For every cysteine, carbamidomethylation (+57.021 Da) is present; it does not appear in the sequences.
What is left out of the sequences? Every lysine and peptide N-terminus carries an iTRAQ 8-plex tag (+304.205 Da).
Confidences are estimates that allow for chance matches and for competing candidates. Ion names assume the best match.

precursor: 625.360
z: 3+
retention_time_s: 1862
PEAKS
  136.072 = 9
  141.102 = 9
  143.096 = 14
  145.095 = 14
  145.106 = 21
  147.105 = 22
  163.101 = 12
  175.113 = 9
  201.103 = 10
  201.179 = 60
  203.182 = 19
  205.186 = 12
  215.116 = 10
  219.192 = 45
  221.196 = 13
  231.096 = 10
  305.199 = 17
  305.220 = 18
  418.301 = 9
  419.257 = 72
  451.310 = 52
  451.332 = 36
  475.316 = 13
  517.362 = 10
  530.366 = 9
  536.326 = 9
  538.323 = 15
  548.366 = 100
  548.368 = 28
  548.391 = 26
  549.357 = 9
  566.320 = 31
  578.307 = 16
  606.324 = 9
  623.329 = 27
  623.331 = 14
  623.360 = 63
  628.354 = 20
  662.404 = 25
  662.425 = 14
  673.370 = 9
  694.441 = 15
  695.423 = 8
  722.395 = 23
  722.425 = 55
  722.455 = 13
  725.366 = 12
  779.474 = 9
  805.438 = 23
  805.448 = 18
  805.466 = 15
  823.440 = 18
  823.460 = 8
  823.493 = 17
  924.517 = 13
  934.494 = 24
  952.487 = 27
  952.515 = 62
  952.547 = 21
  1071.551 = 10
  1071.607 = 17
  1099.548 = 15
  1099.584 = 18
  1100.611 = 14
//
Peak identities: y1 +K at 451.31, y2 +P at 548.37, y3 +N at 662.40, b1 +N at 419.26, b2 +F at 566.32, b4 +GV at 722.43, b5 +T at 823.46, b6 +E at 952.52, b7 +F at 1099.58, b3-NH3 at 606.32, b5-H2O at 805.45, b6-H2O at 934.49, a2 at 538.32
Candidate peptides:
1. NFGVTEFINPK, probability 0.99
Modifications: only the fixed ones
Calculated mass: 1873.0559 Da
Explained intensity: 30%
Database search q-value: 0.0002
Precursor neutral mass: 1873.058 Da
Order not shown by the fragments: G3-V4

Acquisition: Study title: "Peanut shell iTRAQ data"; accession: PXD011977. The analysed material came from Arachis hypogaea. Recorded for this sample: run type: fraction series; material: shell; extract: high-pH reversed-phase peptide fraction; itraq channels: mixed treatment conditions. The digestion used trypsin. Note that the instrument was TripleTOF 5600.